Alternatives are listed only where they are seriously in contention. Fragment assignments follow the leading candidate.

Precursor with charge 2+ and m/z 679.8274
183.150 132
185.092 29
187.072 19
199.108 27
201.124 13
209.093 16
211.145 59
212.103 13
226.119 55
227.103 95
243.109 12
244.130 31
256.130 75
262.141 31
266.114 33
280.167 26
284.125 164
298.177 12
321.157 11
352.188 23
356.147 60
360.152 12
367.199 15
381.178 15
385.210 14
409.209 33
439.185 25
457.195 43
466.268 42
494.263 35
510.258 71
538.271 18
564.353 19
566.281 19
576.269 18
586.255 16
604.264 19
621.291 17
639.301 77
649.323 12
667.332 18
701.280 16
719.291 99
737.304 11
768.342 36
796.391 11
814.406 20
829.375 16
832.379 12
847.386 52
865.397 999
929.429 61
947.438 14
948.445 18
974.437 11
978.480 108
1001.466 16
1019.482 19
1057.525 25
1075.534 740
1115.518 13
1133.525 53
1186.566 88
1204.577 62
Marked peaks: 262.141: y2, 409.209: y3, 510.258: y4, 639.301: y5, 768.342: y6, 865.397: y7, 978.480: y8, 1075.534: y9, 538.271: y9²⁺, 1204.577: y10, 284.125: b3, 381.178: b4, 494.263: b5, 244.130: y2-H2O, 621.291: y5-H2O, 847.386: y7-H2O, 1057.525: y9-H2O, 1186.566: y10-H2O, 266.114: b3-H2O, 256.130: a3, 466.268: a5, 183.150: int PL-CO, 199.108: int PE-CO, 209.093: int PE-H2O, 211.145: int PL, 227.103: int PE, 356.147: int PEE, 457.195: int PEET, 566.281: int PLPEE, 604.264: int PEETF, 667.332: int PLPEET, 719.291: int PEETFD
Shortlist:
1. GPEPLPEETFDK (99%)
Modified residues: none | Formula: C61H91N13O22 | Calculated monoisotopic mass: 1357.6402 Da | Precursor error: +0.1 ppm | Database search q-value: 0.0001 | Residues the ladder does not order: G1-P2, D11-K12

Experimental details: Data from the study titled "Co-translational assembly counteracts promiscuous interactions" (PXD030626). organism=Saccharomyces cerevisiae. Strep-Tactin affinity pull-down eluates reduced (TCEP), alkylated (IAA), S-trap tryptic digestion, OASIS desalting; nano-LC C18 (50 cm) 90 min gradient, data-dependent HCD on Orbitrap Fusion Lumos. Digestion of the proteins employed trypsin. Acquired on Orbitrap Fusion Lumos. Fragments with a clear isotope pattern were recalculated as singly charged ions.